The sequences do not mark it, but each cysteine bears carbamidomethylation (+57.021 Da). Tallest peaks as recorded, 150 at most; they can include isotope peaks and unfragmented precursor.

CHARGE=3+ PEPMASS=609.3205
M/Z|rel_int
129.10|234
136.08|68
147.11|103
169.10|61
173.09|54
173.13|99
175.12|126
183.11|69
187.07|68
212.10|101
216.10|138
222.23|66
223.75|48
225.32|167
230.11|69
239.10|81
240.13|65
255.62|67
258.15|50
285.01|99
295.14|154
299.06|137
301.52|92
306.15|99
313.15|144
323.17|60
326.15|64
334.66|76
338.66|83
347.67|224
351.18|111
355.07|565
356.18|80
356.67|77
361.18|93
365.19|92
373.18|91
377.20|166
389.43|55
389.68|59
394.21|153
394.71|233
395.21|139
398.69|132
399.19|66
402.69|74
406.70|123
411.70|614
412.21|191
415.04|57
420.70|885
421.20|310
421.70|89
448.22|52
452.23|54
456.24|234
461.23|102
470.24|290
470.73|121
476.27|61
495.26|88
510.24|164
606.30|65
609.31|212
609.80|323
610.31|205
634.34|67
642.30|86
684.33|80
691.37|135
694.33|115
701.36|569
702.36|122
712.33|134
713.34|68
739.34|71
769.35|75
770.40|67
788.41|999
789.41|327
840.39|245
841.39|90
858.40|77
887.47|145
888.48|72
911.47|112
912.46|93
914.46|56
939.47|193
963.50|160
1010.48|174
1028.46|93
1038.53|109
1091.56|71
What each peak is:
| m/z | ion |
|---|---|
| 147.11 | y1 |
| 377.20 | y3 |
| 476.27 | y4 |
| 634.34 | y6 |
| 691.37 | y7 |
| 788.41 | y8 |
| 394.71 | y8 2+ |
| 887.47 | y9 |
| 373.18 | b3 |
| 510.24 | b4 |
| 255.62 | b4 2+ |
| 306.15 | b5 2+ |
| 712.33 | b6 |
| 356.67 | b6 2+ |
| 840.39 | b7 |
| 420.70 | b7 2+ |
| 939.47 | b8 |
| 470.24 | b8 2+ |
| 1038.53 | b9 |
| 129.10 | y1-H2O |
| 258.15 | y2-H2O |
| 770.40 | y8-H2O |
| 694.33 | b6-H2O |
| 347.67 | b6-H2O 2+ |
| 411.70 | b7-H2O 2+ |
| 461.23 | b8-H2O 2+ |
| 911.47 | a8 |
| 212.10 | PGG internal |
| 216.10 | GGT internal |
| 230.11 | TQ internal |
| 313.15 | PGGT internal |
| 395.21 | y8 2+ isotope |
| 421.20 | b7 2+ isotope |
| 421.70 | b7 2+ 2nd isotope |
| 470.73 | b8 2+ isotope |
| 713.34 | b6 isotope |
| 789.41 | y8 isotope |
| 841.39 | b7 isotope |
Peptide: RSEHTTQVVPGGTVTEK
Conf.: firm, 99%
Other contenders: -
PTMs: none
Formula: C76H128N24O28
Precursor mass error: +3.7 ppm
Share of listed intensity explained: 53%
Bond coverage: 12 of 16
Protein: Histidinol dehydrogenase (hisD, A0ABY6IKK9)
Observed mass: 1824.940 Da
Order not shown by the fragments: R1-E3, G12-T13, T15-E16

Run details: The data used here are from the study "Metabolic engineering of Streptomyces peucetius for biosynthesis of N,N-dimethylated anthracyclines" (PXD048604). Sample from Streptomyces peucetius subsp. caesius. Protease used: trypsin. Instrument: Q Exactive HF, HCD.